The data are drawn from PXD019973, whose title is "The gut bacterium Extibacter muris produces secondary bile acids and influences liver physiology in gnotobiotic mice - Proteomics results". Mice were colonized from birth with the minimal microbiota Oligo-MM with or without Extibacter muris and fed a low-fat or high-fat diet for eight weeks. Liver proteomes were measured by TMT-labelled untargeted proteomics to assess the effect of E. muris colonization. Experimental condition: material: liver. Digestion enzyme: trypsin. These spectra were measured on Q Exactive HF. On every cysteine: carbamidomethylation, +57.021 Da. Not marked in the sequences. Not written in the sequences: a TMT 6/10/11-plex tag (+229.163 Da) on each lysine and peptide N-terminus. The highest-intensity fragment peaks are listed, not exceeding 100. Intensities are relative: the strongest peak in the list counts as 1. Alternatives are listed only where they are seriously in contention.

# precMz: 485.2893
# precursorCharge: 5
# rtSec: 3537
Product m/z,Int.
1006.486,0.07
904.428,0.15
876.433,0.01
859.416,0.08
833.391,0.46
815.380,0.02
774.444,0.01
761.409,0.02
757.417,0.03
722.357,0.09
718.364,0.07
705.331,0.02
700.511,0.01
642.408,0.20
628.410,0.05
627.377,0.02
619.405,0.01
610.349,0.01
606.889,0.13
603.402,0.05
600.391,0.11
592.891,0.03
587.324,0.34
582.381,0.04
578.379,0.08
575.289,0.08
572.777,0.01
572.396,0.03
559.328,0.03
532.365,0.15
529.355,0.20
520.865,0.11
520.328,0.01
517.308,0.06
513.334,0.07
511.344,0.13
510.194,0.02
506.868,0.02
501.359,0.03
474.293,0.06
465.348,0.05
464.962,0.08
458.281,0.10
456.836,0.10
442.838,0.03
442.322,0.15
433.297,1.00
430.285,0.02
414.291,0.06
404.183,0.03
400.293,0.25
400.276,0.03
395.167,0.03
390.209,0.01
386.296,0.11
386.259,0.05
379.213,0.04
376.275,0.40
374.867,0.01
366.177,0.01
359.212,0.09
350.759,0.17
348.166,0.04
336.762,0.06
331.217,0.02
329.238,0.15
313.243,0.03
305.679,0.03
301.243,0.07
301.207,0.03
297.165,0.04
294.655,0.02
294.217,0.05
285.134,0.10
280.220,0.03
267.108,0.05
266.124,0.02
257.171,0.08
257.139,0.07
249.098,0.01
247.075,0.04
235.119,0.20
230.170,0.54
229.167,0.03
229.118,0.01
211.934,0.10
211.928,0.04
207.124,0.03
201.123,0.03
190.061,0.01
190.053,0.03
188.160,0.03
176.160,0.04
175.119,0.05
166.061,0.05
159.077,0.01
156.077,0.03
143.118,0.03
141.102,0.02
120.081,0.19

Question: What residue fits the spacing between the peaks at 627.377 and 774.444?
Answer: The step is 147.067; phenylalanine (F) has residue mass 147.068 and matches it.

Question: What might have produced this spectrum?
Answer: KLVLQN(deam)GAHEVFNHK
Reliability: very high

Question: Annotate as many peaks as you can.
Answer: 120.081 is imm F; 230.170 is intact tag; 257.171 is y(2)^2; 266.124 is int(GAH); 294.217 is b(1)^2; 305.679 is y(3)-NH3^2; 348.166 is int(HEV-H2O); 350.759 is b(2)^2; 366.177 is int(HEV); 376.275 is y(1); 379.213 is y(4)-NH3^2; 395.167 is int(GAHE); 400.293 is b(3)^2; 456.836 is b(4)^2; 474.293 is b(9)^3; 513.334 is y(2); 517.308 is b(10)^3; 520.865 is b(5)^2; 578.379 is b(6)^2; 606.889 is b(7)^2; 610.349 is y(3)-NH3; 627.377 is y(3); 642.408 is b(8)^2; 700.511 is b(2); 757.417 is y(4)-NH3; 774.444 is y(4)

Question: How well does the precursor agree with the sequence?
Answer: Computed m/z 485.2893, giving 0.0 ppm error.